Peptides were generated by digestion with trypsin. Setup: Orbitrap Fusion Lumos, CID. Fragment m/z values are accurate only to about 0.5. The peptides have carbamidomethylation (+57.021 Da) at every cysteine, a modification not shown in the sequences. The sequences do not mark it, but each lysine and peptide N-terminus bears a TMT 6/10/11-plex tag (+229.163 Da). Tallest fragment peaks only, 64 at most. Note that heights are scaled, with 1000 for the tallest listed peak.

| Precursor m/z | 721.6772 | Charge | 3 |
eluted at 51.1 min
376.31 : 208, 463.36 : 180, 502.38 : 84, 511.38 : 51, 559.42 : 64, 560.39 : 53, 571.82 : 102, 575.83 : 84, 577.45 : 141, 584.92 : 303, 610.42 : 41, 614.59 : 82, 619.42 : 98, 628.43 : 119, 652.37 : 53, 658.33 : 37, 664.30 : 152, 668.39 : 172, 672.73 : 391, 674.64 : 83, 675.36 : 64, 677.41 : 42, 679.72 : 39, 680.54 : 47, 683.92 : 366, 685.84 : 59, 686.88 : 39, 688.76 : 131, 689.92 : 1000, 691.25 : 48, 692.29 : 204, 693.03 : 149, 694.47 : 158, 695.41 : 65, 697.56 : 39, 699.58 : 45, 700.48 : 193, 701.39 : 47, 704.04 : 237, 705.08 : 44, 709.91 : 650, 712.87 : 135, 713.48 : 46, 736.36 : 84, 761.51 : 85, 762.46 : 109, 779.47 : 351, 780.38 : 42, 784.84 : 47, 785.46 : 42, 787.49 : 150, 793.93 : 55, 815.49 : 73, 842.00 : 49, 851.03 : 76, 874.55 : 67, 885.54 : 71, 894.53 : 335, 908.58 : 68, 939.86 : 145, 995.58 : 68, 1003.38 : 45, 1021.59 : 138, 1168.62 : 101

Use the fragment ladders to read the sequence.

The 3+ precursor ion, m/z 721.6772, has neutral mass 2162.010 Da.

The y-ion series, read from the C-terminus, with a start of 19.018 (water plus a proton):
y1 376.31: +357.29 = K(+229.16)
y2 463.36: +87.05 = S
y3 577.45: +114.09 = N
y4 692.29: +114.84 = D
y5 779.47: +87.18 = S
y6 908.58: +129.11 = E
y7 995.58: +87.00 = S
Gap from the last y ion to MH+: 1167.44 = an unresolved gap

b series, read from the N-terminus, starting from a proton (1.007):
b? 787.49: +786.48 = an unresolved gap
b? 874.55: +87.06 = S
b? 1021.59: +147.04 = possibly F, or M(+15.99)
b? 1168.62: +147.03 = possibly F, or M(+15.99)

The steps fix [gap 786.48]S[gap 147.04][gap 147.03]SESDNSK, where a mass stands for residues that they leave open.

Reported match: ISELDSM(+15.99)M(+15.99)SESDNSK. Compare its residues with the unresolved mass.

786.48 Da is (+229.16)-ISELD, whose residues add up to 786.433.
147.04 Da is M(+15.99), whose residues add up to 147.035.
147.03 Da is M(+15.99), whose residues add up to 147.035.
The whole peptide comes to 2162.012 Da, against 2162.010 measured.

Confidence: very high
Assignments: 376.31 -> y1 | 463.36 -> y2 | 577.45 -> y3 | 692.29 -> y4 | 779.47 -> y5 | 908.58 -> y6 | 995.58 -> y7 | 571.82 -> y8++ | 688.76 -> y10++ | 787.49 -> b5 | 874.55 -> b6 | 1021.59 -> b7 | 511.38 -> b7++ | 1168.62 -> b8 | 584.92 -> b8++ | 628.43 -> b9++ | 693.03 -> b10++ | 736.36 -> b11++ | 851.03 -> b13++ | 894.53 -> b14++ | 675.36 -> y4-NH3 | 761.51 -> y5-H2O | 762.46 -> y5-NH3 | 502.38 -> b7-H2O++ | 575.83 -> b8-H2O++ | 619.42 -> b9-H2O++ | 683.92 -> b10-H2O++ | 784.84 -> b12-H2O++ | 842.00 -> b13-H2O++ | 885.54 -> b14-H2O++ | 780.38 -> y5 iso1